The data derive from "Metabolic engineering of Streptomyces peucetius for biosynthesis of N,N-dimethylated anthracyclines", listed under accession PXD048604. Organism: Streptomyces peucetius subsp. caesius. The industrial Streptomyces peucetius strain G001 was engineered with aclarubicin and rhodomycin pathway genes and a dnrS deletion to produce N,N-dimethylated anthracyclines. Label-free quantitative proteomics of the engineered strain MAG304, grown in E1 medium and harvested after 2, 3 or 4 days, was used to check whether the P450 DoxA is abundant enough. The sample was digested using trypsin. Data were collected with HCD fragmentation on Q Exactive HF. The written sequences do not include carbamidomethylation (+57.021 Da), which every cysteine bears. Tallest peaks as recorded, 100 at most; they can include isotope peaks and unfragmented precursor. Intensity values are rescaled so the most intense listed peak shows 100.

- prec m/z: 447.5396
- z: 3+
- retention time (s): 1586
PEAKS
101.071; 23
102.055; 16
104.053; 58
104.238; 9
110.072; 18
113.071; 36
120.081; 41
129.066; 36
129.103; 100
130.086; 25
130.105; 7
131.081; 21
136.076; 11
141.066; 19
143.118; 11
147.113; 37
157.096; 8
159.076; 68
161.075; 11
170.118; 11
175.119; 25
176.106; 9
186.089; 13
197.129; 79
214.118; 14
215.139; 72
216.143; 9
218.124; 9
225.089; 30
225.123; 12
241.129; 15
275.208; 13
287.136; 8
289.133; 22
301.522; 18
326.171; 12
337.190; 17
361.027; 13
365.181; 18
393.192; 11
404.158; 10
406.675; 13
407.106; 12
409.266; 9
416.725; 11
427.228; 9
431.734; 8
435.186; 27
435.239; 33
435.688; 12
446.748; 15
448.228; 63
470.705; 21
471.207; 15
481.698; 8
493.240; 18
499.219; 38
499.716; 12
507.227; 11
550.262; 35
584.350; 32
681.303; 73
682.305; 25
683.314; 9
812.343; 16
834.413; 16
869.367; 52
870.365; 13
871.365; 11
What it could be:
#1 ELTGAGMMDCKK, 99%
Formula: C53H93N15O19S3
Precursor error: +2.6 ppm
Matched intensity: 51%
Bond coverage: 9 of 11
From protein: Elongation factor Ts (tsf, A0ABY6ICE8)
Peak annotations:
a1+: 102.055
Imm-M: 104.053
y1-H2O+: 129.103
y1-NH3+: 130.086
y1-H2O+ iso1: 130.105
y1+: 147.113
internal GAG: 186.089
a2+: 215.139
a2+ iso1: 216.143
y3++: 218.124
b2-H2O+: 225.123
y2+: 275.208
internal TGAG: 287.136
b3-H2O+: 326.171
internal DCK: 404.158
y6++: 406.675
internal MDC: 407.106
y7++: 435.186
y3+: 435.239
y7++ iso1: 435.688
y8++: 470.705
y8++ iso1: 471.207
y9++: 499.219
y9++ iso1: 499.716
y4+: 550.262
y5+: 681.303
y5+ iso1: 682.305
y5+ iso2: 683.314
y6+: 812.343
y7+: 869.367
y7+ iso1: 870.365
y7+ iso2: 871.365